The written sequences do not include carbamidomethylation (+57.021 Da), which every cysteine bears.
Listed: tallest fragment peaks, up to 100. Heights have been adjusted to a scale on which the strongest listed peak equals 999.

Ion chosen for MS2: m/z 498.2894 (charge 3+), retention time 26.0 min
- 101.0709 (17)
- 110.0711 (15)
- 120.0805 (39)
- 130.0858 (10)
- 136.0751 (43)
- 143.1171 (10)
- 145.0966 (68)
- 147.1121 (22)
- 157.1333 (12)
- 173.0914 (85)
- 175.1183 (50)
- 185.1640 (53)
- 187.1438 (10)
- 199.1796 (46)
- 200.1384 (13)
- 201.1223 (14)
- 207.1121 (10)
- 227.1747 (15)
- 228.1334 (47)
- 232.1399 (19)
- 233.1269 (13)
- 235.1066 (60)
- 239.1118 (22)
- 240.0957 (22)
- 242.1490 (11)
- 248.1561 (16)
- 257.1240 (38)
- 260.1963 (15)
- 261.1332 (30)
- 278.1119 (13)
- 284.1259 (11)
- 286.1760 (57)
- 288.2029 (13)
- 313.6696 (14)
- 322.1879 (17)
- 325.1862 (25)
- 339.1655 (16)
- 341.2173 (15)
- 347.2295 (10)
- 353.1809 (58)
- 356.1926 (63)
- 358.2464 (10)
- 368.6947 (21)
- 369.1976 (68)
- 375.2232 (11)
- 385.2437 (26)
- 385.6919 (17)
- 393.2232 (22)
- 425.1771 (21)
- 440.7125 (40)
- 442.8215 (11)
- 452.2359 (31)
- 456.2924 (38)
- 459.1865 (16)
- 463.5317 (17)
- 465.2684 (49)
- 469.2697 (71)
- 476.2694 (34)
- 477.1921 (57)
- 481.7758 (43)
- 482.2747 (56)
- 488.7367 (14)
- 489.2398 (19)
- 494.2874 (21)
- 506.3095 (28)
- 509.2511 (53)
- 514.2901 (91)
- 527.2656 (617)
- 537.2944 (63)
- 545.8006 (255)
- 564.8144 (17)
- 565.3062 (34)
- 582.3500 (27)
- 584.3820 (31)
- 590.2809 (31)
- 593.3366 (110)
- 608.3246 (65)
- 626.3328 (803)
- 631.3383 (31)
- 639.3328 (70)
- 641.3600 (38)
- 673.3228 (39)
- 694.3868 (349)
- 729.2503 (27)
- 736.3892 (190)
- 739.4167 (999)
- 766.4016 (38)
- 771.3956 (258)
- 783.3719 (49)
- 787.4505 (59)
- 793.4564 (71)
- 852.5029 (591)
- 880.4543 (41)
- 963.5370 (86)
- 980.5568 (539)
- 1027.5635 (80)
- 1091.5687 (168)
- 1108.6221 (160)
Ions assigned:
- imm. Q, 101.0709
- imm. H, 110.0711
- a2, 145.0966
- b2, 173.0914
- y1, 175.1183
- int(II-CO), 199.1796
- int(VQ-CO), 200.1384
- int(II), 227.1747
- int(VQ), 228.1334
- y2, 232.1399
- int(TH), 239.1118
- int(QI), 242.1490
- int(QQ), 257.1240
- b3, 286.1760
- y6(2+), 313.6696
- int(IVQ), 341.2173
- int(VQQ), 356.1926
- y3, 369.1976
- b4, 385.2437
- y4-H2O, 452.2359
- y9-H2O(2+), 481.7758
- y9-NH3(2+), 482.2747
- y5-H2O, 509.2511
- y5, 527.2656
- y10-H2O(2+), 545.8006
- y6-H2O, 608.3246
- y6, 626.3328
- b6, 641.3600
- y7, 739.4167
- y8, 852.5029
- y9-NH3, 963.5370
- y9, 980.5568
- y10, 1108.6221
Sequences that fit:
  TAIVQQIIVGTHGR: high
Modifications: none
Error: -3.9 ppm
Explained intensity: 63%
Cleavages seen: 11 of 13
Protein match: RNA helicase (PPAR00522_LOCUS22734, A0A7S0YU80)
Order not shown by the fragments: T1-A2, G10-T11

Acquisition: The sample analysed here came from Polytomella sp. SAG 198.80. Experimental condition: strain: SAG 198.80; material: cells; medium: HBP medium with butyrate (1 gC/L); time: exponential growth phase. The peptides result from digestion with trypsin. Acquired on Q Exactive HF.